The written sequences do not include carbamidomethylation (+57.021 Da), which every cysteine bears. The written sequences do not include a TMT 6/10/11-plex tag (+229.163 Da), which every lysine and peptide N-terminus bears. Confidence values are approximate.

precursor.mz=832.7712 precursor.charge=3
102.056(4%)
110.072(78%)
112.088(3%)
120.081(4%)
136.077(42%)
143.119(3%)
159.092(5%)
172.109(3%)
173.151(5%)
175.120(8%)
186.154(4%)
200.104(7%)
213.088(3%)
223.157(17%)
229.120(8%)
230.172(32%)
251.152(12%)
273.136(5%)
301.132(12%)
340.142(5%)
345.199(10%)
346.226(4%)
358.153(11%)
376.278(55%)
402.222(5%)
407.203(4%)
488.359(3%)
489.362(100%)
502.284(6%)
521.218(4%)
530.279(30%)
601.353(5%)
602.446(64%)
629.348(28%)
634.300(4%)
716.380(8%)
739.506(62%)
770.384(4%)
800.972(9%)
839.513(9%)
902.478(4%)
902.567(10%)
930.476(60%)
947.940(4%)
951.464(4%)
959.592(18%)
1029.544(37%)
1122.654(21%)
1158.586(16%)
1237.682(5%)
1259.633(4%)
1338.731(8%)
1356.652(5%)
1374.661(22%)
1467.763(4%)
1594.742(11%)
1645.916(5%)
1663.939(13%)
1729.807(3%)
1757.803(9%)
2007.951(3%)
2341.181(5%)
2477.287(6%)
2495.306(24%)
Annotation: y1 (376.278), y2 (489.362), y3 (602.446), y4 (739.506), y5 (902.567), y6 (959.592), y7 (1122.654), y8 (1237.682), y9 (1338.731), y10 (1467.763), b1 (345.199), b2 (402.222), b3 (530.279), b4 (629.348), b5 (716.380), b7 (930.476), b8 (1029.544), b9 (1158.586), b10 (1259.633), b11 (1374.661), b13 (1594.742), b14 (1757.803), b15++ (947.940), b16 (2007.951), b11-H2O (1356.652), a3 (502.284), a4 (601.353), a7 (902.478), a14 (1729.807), internal HI-CO (223.157), internal VE (229.120), internal HI (251.152), internal YH-CO (273.136), internal YH (301.132), internal GYH (358.153), internal YGYH (521.218), immonium E (102.056), immonium H (110.072), immonium Y (136.077), tag ion (230.172)
Top candidate: DGQVSDVVETDYGYHIIK
P(correct): 0.99
Could also be: none close
Calculated monoisotopic mass: 2495.2950 Da
Mass error: -1.3 ppm
Intensity explained: 86%
Cleavages seen: 16 of 17
Taxon: Cupriavidus necator
Neutral mass: 2495.292 Da
Stretches of unproven order: D6-V7

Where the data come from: The biological source of the sample is Cupriavidus necator H16. Experimental condition: strain: H16; material: cells. The proteins underwent trypsin digestion. The instrument was Q Exactive. Where isotope peaks gave a fragment's charge, it was converted to its singly charged m/z.